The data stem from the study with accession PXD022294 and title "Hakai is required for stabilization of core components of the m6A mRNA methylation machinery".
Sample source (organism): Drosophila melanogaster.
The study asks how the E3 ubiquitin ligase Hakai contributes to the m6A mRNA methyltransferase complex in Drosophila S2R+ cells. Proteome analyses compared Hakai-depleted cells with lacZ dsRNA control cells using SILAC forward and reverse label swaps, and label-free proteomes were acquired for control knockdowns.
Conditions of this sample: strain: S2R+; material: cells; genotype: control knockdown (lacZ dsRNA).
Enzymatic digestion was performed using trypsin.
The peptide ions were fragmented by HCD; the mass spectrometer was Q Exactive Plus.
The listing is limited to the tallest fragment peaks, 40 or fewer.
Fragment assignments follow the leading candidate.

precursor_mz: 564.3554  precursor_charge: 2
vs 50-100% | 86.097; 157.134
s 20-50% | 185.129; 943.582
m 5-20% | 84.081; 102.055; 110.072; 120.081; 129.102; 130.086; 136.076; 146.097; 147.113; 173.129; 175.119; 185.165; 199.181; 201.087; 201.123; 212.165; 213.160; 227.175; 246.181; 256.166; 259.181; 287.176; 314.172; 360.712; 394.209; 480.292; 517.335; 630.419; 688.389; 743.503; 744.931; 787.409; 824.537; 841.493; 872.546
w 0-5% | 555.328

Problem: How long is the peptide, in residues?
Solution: 11 amino acid residues.

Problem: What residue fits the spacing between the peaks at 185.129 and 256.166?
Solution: That is a gap of 71.037, so it matches alanine (A) (residue mass 71.037).

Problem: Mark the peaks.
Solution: {"y1": 147.113, "y2": 246.181, "y5": 517.335, "y6": 630.419, "y7": 743.503, "y8": 872.546, "y9": 943.582, "b2": 185.129, "b3": 256.166, "y1-H2O": 129.102, "y1-NH3": 130.086, "a2": 157.134, "internal LV-CO": 185.165, "internal LL-CO": 199.181, "internal AE": 201.087, "internal LV": 213.160, "internal LL": 227.175, "internal LAE": 314.172, "imm(K-NH3)": 84.081, "imm(L/I)": 86.097, "imm(E)": 102.055}

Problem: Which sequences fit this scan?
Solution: ALAELLGTLVK, 0.99